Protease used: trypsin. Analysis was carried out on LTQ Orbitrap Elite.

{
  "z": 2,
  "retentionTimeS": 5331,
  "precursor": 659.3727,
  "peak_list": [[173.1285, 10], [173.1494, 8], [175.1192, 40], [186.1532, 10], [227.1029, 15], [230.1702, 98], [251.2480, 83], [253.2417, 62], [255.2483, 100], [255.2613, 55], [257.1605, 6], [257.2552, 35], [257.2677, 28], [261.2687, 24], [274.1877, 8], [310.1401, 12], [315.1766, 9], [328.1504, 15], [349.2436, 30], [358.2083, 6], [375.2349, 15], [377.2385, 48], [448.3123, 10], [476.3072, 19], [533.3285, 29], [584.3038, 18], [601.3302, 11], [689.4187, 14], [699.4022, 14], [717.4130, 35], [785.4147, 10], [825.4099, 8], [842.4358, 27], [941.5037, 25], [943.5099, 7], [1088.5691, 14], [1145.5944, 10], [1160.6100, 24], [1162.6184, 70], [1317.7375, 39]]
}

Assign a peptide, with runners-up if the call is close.
(+229.16)-FVGPSPETVR, probability 0.99

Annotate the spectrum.
175.1192 is y1 | 274.1877 is y2 | 375.2349 is y3 | 601.3302 is y5 | 785.4147 is y7 | 842.4358 is y8 | 941.5037 is y9 | 377.2385 is b1 | 476.3072 is b2 | 533.3285 is b3 | 717.4130 is b5 | 943.5099 is b7 | 257.1605 is y2-NH3 | 358.2083 is y3-NH3 | 584.3038 is y5-NH3 | 825.4099 is y8-NH3 | 699.4022 is b5-H2O | 349.2436 is a1 | 448.3123 is a2 | 689.4187 is a5 | 1317.7375 is p | 310.1401 is internal-PET-H2O | 328.1504 is internal-PET | 230.1702 is intact tag

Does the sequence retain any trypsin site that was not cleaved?
Missed sites: 0.

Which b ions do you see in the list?
b1, b2, b3, b5 and b7.

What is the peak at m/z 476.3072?
It is b2 at m/z 476.3072: the first 2 residues (FV), charge 1+.

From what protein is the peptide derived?
Pyruvate carboxylase (A0A3Q2FYH2), residues 139 to 148 (not unique: other genes encoding it, 1).